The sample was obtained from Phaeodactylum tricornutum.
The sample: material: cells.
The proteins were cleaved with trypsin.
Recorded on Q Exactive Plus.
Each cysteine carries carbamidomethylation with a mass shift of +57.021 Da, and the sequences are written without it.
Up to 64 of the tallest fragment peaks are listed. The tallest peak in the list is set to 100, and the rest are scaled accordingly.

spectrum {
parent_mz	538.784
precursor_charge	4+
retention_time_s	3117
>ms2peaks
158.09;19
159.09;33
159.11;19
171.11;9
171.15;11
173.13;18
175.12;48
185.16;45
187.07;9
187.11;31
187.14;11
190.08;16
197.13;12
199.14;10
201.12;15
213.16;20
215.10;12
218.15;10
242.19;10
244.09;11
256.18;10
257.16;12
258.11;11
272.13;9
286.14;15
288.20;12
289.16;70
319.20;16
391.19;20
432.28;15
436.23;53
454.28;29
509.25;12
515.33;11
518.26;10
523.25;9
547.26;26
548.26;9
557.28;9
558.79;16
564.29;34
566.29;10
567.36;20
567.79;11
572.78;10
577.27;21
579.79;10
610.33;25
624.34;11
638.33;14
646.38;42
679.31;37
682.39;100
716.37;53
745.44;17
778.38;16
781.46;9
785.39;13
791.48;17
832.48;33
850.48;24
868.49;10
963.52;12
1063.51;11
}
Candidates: {"EGQKDDKYVVLVVDQFGGR": "99%"}
Matched intensity: 28%
Protein match: TPM domain-containing protein (PTTT1_LOCUS27558, A0A8J9T7L0)
Neutral mass: 2151.107 Da
Fragment annotation: {"158.09": "y1-NH3", "175.12": "y1", "187.07": "b2", "272.13": "y3-NH3", "289.16": "y3", "436.23": "y4", "523.25": "b9-H2O(2+)", "547.26": "y5-NH3", "564.29": "y5", "572.78": "b10-H2O(2+)", "638.33": "b11(2+)", "679.31": "y6", "778.38": "y7", "1063.51": "b9"}